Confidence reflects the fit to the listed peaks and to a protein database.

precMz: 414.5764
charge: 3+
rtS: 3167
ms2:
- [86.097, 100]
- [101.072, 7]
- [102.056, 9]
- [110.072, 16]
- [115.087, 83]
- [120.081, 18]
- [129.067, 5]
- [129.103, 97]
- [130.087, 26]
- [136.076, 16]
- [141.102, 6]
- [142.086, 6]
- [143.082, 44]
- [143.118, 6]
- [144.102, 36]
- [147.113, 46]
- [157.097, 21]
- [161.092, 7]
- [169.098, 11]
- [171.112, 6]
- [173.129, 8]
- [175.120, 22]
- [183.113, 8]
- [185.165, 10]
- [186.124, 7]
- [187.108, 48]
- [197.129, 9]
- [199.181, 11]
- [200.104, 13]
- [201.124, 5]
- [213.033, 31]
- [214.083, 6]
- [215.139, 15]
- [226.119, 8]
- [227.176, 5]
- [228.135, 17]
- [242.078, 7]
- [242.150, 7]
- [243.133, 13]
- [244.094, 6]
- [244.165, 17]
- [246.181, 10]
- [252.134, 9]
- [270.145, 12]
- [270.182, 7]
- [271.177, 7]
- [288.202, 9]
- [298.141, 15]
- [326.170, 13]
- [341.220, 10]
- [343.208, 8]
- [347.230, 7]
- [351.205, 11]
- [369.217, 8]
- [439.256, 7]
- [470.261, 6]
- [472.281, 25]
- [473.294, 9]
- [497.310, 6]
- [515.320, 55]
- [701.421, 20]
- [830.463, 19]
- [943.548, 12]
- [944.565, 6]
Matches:
1. AAGVLEK[Carboxymethyl]PATVK 75%
Precursor neutral mass: 1240.707 Da
Fragment matches: {"86.097": "L/I immonium", "101.072": "internal AG-CO", "102.056": "E immonium", "115.087": "a2", "129.067": "internal AG", "129.103": "y1-H2O", "130.087": "y1-NH3", "141.102": "internal PA-CO", "143.082": "b2", "147.113": "y1", "157.097": "internal GV", "169.098": "internal PA", "200.104": "b3", "201.124": "y4-NH3++", "215.139": "internal LE-CO", "228.135": "internal AGV", "243.133": "internal LE", "246.181": "y2", "252.134": "internal PAT-H2O", "270.145": "internal PAT", "270.182": "internal GVL", "341.220": "internal AGVL", "347.230": "y3", "369.217": "internal PATV", "472.281": "y8++", "497.310": "y5-H2O", "515.320": "y5", "701.421": "y6", "830.463": "y7", "943.548": "y8"}

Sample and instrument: Organisms in this study: Caenorhabditis elegans and Homo sapiens. Proteins were proteolysed with trypsin. Data were collected with HCD fragmentation on Q Exactive HF.